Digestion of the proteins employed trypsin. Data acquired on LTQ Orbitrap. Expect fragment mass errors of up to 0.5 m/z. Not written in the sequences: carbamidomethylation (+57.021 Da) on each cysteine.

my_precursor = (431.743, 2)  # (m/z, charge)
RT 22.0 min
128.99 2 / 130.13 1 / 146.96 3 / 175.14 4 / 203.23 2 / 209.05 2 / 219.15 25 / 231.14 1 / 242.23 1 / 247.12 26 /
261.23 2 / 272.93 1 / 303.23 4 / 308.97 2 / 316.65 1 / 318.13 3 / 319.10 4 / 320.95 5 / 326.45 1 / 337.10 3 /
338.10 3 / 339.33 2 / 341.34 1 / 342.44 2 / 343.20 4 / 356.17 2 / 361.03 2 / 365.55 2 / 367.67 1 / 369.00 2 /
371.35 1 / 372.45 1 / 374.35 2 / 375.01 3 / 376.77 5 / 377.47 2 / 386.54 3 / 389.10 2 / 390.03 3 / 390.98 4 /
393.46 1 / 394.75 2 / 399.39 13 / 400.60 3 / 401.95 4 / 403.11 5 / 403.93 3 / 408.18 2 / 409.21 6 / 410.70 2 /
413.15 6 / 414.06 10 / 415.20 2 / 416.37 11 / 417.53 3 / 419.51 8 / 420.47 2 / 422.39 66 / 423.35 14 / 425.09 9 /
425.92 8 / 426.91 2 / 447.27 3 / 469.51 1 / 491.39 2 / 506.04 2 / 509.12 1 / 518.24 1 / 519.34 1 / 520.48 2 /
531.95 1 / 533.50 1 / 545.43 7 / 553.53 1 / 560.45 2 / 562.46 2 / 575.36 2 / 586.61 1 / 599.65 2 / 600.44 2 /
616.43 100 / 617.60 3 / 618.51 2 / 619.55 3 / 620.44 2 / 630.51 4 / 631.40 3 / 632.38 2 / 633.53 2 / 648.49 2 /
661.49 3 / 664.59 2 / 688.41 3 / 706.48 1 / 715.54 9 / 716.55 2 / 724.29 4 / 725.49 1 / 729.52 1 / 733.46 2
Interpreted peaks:
175.14	y1+ +R
303.23	y2+ +Q
416.37	y3+ +L
545.43	y4+ +E
616.43	y5+ +A
715.54	y6+ +V
247.12	b2+ +FV
447.27	b4+ +AE
560.45	b5+ +L
688.41	b6+ +Q
399.39	y3-NH3+
219.15	a2+
422.39	precursor-H2O++
417.53	y3+ M+1
617.60	y5+ M+1
716.55	y6+ M+1
Match: FVAELQR - leaning; M(ox)VAEKIR - doubtful
Measured neutral mass: 861.471 Da